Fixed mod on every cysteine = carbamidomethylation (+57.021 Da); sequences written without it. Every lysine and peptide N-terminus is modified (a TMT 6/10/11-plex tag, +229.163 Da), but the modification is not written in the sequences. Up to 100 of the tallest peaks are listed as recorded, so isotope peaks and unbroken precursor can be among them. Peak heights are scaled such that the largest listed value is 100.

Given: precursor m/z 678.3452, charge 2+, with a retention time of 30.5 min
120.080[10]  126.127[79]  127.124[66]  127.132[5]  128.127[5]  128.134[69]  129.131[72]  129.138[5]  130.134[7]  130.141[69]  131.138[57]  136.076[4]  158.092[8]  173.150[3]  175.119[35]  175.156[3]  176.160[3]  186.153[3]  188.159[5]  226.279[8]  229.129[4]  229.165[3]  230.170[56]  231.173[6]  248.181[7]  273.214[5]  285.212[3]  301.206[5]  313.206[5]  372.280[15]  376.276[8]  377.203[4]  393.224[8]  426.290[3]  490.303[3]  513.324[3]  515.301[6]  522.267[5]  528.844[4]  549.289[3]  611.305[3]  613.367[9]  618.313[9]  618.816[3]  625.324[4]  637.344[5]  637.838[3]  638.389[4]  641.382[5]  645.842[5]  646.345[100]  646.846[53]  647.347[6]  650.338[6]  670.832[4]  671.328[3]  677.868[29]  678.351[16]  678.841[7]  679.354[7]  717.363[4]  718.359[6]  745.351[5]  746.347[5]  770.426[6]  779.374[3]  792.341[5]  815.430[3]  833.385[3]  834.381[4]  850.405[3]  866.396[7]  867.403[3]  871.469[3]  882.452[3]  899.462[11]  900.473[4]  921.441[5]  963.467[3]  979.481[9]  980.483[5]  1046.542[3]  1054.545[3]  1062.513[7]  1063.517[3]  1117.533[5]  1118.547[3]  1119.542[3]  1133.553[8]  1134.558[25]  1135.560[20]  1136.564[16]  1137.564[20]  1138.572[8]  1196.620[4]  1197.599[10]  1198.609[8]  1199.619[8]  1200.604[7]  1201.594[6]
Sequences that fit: {"M(ox)ISQEEFAR": 0.99}
PTMs: oxidation on M1 | Chemical formula: C55[13C]4H95N14[15N]O19S | Error: +0.3 ppm | Bond coverage: 6 of 8 | Protein: Lysophospholipid acyltransferase LPCAT4 (LPCAT4, Q643R3) | Location: 354-362 | Neutral mass: 1354.676 Da
Fragment assignments: Imm-F = 120.080; reporter = 126.127; reporter = 127.124; reporter = 127.132; reporter = 128.127; reporter = 128.134; reporter = 129.131; reporter = 129.138; reporter = 130.134; reporter = 130.141; reporter = 131.138; y_1-NH3 = 158.092; y_1 = 175.119; y_2-NH3 = 229.129; cleaved tag = 230.170; cleaved tag 13C = 231.173; b_1 = 377.203; y_3 = 393.224; b_2-CH4SO = 426.290; b_3-CH4SO = 513.324; y_4 = 522.267; b_4-CH4SO = 641.382; prec-CH4SO++ = 646.345; prec-CH4SO++ 13C = 646.846; prec-CH4SO++ 13C2 = 647.347; b_5-CH4SO = 770.426; y_6 = 779.374; y_7 = 866.396; y_7 13C = 867.403; b_6-CH4SO = 899.462; b_6-CH4SO 13C = 900.473; b_6 = 963.467; y_8 = 979.481; y_8 13C = 980.483

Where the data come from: The sample derives from Homo sapiens. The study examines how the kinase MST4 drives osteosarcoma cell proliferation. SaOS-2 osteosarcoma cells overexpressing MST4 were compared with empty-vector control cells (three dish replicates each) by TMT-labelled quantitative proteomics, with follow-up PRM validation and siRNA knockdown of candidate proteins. Sample details: strain: SaOS-2; material: osteosarcoma cells; tmt mix: MST4 overexpression and empty vector control, three replicates each. Proteolysis was carried out with trypsin. Recorded with HCD fragmentation (instrument: Orbitrap Fusion).